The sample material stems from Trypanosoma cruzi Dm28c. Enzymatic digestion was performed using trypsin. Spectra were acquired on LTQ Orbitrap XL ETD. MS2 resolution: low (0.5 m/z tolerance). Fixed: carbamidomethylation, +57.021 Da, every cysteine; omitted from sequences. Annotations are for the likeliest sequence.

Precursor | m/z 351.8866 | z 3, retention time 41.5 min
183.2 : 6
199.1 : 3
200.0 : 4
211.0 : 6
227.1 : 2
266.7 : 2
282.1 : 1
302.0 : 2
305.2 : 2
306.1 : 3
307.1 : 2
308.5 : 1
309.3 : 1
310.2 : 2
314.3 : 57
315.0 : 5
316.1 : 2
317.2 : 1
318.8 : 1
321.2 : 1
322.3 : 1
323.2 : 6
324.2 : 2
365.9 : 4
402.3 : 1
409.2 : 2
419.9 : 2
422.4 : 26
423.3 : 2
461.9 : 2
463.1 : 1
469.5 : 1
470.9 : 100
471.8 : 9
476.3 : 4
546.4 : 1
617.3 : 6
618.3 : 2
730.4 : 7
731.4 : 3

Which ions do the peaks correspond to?
409.2 -> y3, 617.3 -> y5, 730.4 -> y6, 365.9 -> y6 2+, 422.4 -> y7 2+, 470.9 -> y8 2+, 211.0 -> b2, 323.2 -> b6 2+, 306.1 -> b3-H2O, 183.2 -> a2, 314.3 -> y8 3+ or b6-H2O 2+, 618.3 -> y5 M+1, 731.4 -> y6 M+1

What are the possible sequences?
LPIIAHVYK (prob. 99%)